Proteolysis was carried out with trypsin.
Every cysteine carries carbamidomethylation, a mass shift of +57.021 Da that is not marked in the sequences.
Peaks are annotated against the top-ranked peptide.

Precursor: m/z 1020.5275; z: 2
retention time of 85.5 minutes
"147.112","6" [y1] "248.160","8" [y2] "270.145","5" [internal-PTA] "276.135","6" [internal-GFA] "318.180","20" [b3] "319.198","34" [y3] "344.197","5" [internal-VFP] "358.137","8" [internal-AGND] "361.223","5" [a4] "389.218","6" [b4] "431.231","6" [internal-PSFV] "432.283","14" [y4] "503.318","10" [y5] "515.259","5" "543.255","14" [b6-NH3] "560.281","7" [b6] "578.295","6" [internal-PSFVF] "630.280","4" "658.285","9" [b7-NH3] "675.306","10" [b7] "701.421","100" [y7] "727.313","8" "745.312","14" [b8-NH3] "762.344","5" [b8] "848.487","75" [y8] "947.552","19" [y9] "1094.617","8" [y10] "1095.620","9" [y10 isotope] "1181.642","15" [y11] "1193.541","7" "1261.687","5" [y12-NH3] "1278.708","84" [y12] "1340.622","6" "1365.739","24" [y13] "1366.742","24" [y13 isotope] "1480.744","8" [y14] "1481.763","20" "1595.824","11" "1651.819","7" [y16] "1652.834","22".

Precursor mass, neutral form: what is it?
Neutral mass = 2 × (m/z − 1.00728) = 2039.040 Da.

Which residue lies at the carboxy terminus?
K, lysine.

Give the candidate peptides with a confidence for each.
{"LGFAGNDSPSFVFPTAIATK": "99%"}

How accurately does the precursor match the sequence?
The error is +2.0 ppm relative to the theoretical m/z of 1020.5255.

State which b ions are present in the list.
b3, b4, b6, b7 and b8.

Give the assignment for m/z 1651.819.
The ion observed at m/z 1651.819 is y16. It represents the last 16 residues (GNDSPSFVFPTAIATK), charge 1+.

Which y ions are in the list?
y1, y2, y3, y4, y5, y7, y8, y9, y10, y11, y12, y13, y14 and y16.